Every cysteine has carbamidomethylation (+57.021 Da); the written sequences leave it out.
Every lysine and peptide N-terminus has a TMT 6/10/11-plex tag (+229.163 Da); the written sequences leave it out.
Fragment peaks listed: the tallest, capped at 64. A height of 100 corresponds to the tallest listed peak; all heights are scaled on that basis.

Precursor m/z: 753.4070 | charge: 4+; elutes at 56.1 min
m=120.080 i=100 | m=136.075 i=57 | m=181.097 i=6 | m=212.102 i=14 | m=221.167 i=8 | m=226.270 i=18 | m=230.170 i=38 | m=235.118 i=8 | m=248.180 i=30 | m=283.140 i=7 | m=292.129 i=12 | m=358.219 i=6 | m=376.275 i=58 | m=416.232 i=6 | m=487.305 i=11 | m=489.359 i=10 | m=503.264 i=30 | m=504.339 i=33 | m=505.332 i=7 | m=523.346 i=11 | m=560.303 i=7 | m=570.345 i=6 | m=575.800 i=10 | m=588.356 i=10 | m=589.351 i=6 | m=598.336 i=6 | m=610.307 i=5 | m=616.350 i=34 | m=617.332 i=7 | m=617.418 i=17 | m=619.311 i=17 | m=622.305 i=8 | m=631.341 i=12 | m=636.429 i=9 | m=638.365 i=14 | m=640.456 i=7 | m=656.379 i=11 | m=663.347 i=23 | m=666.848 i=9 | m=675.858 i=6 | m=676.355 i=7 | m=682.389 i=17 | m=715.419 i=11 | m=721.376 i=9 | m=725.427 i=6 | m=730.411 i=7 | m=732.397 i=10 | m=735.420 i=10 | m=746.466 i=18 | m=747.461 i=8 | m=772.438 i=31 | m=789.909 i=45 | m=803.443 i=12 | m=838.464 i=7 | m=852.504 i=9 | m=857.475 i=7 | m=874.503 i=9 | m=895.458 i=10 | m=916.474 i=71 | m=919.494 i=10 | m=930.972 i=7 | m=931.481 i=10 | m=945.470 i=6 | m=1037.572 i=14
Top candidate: AGMAAVADPHSLLDPNAIYQELQK, near certain
Modified residues: only the fixed ones
Monoisotopic mass: 3009.5999 Da
Matched intensity: 52%
Stretches of unproven order: A1-A4, A7-D8, P9-H10, P15-N16, Y19-Q20
Labelled peaks: immonium Y (136.075), PN internal (212.102), whole tag (230.170), PH internal (235.118), PNA internal (283.140), YQ internal (292.129), y1 (376.275), y2-17 (487.305), y2 (504.339), b4 (560.303), b10^2 (575.800), b11-18^2 (610.307), y3 (617.418), b11^2 (619.311), b5 (631.341), PHSLLD internal (663.347), b12-18^2 (666.848), b12^2 (675.858), b12^2 M+1 (676.355), b6 (730.411), b13^2 (732.397), y4 (746.466), b14^2 (789.909), b16^2 (895.458), b8 (916.474), b17^2 (930.972), b17^2 M+1 (931.481), y6 (1037.572)

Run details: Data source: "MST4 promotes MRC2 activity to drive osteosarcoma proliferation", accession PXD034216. The material is from Homo sapiens. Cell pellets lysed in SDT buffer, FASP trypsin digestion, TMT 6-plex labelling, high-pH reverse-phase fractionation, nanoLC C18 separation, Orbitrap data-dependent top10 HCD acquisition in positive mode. enzyme=trypsin. For these measurements the instrument was Orbitrap Fusion and fragmentation was done by HCD.